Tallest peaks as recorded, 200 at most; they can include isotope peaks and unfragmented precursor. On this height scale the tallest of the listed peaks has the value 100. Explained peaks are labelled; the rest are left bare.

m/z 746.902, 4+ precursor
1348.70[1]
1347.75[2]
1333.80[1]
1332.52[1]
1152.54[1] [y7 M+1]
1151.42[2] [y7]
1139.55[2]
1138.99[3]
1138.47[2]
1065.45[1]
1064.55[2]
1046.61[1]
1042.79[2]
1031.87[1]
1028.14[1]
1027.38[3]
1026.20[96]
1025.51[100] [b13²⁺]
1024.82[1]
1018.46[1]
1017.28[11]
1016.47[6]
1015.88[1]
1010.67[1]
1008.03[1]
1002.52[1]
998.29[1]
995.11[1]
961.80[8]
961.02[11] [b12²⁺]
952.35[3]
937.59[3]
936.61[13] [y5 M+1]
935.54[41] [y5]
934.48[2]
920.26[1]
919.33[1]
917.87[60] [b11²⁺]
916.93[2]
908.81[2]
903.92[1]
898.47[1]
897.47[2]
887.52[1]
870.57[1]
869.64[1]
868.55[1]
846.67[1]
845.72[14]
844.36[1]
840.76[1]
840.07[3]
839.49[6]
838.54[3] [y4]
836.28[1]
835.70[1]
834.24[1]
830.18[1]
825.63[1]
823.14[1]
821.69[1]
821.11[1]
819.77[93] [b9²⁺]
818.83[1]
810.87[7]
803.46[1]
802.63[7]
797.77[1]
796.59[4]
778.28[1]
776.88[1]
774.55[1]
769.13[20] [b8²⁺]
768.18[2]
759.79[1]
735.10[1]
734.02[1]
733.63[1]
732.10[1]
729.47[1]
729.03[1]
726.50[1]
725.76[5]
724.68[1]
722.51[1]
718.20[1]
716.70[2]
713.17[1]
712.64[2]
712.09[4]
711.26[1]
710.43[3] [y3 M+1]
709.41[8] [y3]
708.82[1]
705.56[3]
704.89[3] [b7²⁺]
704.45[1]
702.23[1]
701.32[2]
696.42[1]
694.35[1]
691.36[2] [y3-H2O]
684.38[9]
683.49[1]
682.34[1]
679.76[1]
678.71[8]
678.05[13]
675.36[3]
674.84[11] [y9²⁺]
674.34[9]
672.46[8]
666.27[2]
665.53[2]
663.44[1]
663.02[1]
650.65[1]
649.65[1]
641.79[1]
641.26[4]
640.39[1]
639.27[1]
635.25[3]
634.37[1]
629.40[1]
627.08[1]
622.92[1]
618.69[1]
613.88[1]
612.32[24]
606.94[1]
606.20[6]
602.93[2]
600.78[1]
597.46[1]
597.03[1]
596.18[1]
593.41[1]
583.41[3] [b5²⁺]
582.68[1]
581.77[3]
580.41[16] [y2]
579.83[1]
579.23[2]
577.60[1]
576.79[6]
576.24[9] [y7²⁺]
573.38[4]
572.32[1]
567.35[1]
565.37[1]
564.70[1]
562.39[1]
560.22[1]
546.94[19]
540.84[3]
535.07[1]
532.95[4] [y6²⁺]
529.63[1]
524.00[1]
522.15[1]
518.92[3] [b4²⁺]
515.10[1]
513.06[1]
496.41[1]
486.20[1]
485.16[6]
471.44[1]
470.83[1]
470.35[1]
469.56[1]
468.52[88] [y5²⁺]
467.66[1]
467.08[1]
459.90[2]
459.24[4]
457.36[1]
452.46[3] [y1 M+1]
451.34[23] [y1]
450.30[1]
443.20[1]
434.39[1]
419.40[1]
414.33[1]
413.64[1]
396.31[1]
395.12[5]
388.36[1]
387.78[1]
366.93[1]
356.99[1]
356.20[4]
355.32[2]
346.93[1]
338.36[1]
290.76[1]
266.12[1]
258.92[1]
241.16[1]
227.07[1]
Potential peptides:
* (tmtpro)-AK(tmtpro)EVENEQTPVSEPEEEK(tmtpro) (99%)
Monoisotopic mass: 2983.5808 Da; Explained intensity: 54%; Bond coverage: 12 of 17; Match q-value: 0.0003; Stretches of unproven order: A1-V4, N6-E7, P10-V11

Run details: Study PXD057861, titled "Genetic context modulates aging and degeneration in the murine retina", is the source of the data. In terms of species, the sample is from Mus musculus. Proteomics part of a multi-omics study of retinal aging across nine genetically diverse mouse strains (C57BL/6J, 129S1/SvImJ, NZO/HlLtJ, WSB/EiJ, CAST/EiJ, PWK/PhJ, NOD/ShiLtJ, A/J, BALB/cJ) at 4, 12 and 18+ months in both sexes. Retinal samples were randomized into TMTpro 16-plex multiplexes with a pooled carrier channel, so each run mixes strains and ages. Conditions of this sample: material: retina; mixed conditions: nine mouse strains at 4, 12 and 18 months, both sexes, plus pooled carrier channel. Digestion protease: trypsin. The instrument was Orbitrap Eclipse, and the fragmentation method was CID. Fragments were measured at unit resolution, so match them within 0.5 m/z.